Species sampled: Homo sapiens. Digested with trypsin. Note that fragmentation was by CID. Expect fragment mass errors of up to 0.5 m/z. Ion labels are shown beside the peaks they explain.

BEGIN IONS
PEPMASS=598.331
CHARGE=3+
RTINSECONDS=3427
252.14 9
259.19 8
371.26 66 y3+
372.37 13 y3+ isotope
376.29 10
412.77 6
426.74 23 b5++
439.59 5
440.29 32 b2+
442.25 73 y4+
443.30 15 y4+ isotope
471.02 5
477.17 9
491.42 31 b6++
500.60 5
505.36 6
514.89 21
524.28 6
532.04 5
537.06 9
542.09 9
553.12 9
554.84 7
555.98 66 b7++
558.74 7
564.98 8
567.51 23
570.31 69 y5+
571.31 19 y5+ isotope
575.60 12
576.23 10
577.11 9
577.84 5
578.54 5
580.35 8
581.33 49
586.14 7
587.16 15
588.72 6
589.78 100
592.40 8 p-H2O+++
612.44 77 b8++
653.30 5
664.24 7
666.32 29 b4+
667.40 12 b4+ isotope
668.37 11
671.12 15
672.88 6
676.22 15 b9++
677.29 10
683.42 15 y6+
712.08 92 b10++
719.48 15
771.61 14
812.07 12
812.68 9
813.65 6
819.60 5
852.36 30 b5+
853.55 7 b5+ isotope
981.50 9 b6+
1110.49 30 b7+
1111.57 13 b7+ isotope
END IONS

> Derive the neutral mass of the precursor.
1791.971 Da, the result of (m/z minus 1.00728) times 3.

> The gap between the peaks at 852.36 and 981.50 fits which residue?
The difference is 129.14, which corresponds to glutamate (E), residue mass 129.04.

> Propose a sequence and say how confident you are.
(+229.16)-PLPEWEELQAPVR
Match probability: 0.99